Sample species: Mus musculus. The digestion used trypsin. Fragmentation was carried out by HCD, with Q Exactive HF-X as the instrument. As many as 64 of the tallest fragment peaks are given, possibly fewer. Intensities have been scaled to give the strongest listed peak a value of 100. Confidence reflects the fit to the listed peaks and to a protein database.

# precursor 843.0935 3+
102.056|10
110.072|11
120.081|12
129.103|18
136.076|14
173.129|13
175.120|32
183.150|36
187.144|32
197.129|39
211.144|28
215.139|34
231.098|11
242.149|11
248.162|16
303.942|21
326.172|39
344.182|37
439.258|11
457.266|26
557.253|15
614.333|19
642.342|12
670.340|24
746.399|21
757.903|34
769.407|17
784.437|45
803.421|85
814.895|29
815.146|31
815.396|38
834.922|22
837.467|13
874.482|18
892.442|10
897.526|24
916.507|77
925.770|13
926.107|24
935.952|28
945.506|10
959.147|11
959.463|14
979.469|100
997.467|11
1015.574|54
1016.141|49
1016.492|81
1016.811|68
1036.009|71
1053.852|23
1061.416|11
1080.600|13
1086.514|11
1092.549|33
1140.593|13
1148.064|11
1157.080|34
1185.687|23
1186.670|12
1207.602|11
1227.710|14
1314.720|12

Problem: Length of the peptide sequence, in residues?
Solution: Length: 21 residues.

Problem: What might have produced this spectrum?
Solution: LTELLSSDRQEDQDLGLYYLR (firm, 99%)

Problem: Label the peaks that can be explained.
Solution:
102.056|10 immonium E
110.072|11 none
120.081|12 none
129.103|18 none
136.076|14 immonium Y
173.129|13 none
175.120|32 y1
183.150|36 none
187.144|32 a2
197.129|39 b2-H2O
211.144|28 none
215.139|34 b2
231.098|11 none
242.149|11 none
248.162|16 none
303.942|21 none
326.172|39 b3-H2O
344.182|37 b3
439.258|11 b4-H2O
457.266|26 b4
557.253|15 none
614.333|19 y4
642.342|12 none
670.340|24 none
746.399|21 none
757.903|34 none
769.407|17 none
784.437|45 y6
803.421|85 none
814.895|29 none
815.146|31 none
815.396|38 none
834.922|22 y13++
837.467|13 none
874.482|18 none
892.442|10 y14++
897.526|24 y7
916.507|77 none
925.770|13 none
926.107|24 none
935.952|28 y15++
945.506|10 none
959.147|11 none
959.463|14 none
979.469|100 y16++
997.467|11 none
1015.574|54 none
1016.141|49 none
1016.492|81 none
1016.811|68 none
1036.009|71 y17++
1053.852|23 none
1061.416|11 none
1080.600|13 none
1086.514|11 none
1092.549|33 y18++
1140.593|13 none
1148.064|11 y19-H2O++
1157.080|34 y19++
1185.687|23 none
1186.670|12 none
1207.602|11 y20++
1227.710|14 none
1314.720|12 none